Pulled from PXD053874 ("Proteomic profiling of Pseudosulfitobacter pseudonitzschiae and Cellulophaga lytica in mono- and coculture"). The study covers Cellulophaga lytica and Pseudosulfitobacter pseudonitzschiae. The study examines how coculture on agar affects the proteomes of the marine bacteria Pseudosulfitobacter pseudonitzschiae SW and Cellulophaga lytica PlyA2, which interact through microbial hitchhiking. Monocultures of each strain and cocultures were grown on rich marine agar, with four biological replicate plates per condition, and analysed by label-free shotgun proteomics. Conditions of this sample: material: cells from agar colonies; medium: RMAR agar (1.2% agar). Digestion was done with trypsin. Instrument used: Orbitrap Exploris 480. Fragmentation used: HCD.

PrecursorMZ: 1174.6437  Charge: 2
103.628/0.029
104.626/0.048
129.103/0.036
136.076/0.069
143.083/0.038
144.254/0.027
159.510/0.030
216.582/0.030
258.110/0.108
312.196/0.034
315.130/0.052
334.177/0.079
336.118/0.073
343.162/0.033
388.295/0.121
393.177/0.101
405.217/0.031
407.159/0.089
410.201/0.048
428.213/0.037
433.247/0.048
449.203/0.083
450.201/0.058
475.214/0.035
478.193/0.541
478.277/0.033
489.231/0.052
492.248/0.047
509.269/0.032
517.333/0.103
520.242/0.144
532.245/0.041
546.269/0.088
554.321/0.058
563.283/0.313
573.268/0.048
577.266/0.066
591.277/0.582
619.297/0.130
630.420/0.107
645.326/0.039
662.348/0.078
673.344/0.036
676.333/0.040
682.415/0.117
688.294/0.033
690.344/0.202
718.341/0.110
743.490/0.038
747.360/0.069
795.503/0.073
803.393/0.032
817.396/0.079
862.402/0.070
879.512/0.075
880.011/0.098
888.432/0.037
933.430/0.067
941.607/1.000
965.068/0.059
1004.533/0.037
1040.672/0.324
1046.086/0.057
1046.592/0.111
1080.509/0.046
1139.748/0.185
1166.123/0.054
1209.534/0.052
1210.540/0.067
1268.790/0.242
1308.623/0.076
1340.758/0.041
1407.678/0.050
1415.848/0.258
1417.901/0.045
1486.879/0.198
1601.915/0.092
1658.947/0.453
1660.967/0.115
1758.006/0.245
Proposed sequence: AADYGIVGDAFEVVPTLIEKLK (high, 99%)
PTMs: none; Molecular formula: C109H174N24O33; Monoisotopic mass: 2347.2675 Da; Precursor error: +2.3 ppm; Cleavages seen: 16 of 21; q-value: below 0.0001; Source protein: Electron transfer flavoprotein alpha subunit (Celly_1954, F0RD75); Protein's organism: Cellulophaga lytica; Residues whose order the peaks leave open: Y4-G5, P15-T16, K20-K22
Marked peaks: 129.103 y1-18, 136.076 Imm-Y, 143.083 b2, 258.110 b3, 334.177 internal YGI, 336.118 internal DYG, 343.162 internal VGDA, 388.295 y3, 407.159 internal ADYG, 433.247 internal YGIV, 449.203 internal DYGI, 450.201 a5, 478.193 b5, 517.333 y4, 554.321 internal PTLIE, 563.283 a6, 573.268 b6-18, 591.277 b6, 630.420 y5, 662.348 a7, 682.415 internal PTLIEK, 690.344 b7, 743.490 y6, 747.360 b8, 862.402 b9, 879.512 y16^2+, 880.011 y16^2+ isotope, 933.430 b10, 941.607 y8, 1040.672 y9, 1046.086 y19^2+, 1046.592 y19^2+ isotope, 1080.509 b11, 1139.748 y10, 1166.123 parent-17^2+, 1209.534 b12, 1210.540 b12 isotope, 1268.790 y11, 1308.623 b13, 1407.678 b14, 1415.848 y12, 1486.879 y13, 1601.915 y14, 1658.947 y15, 1758.006 y16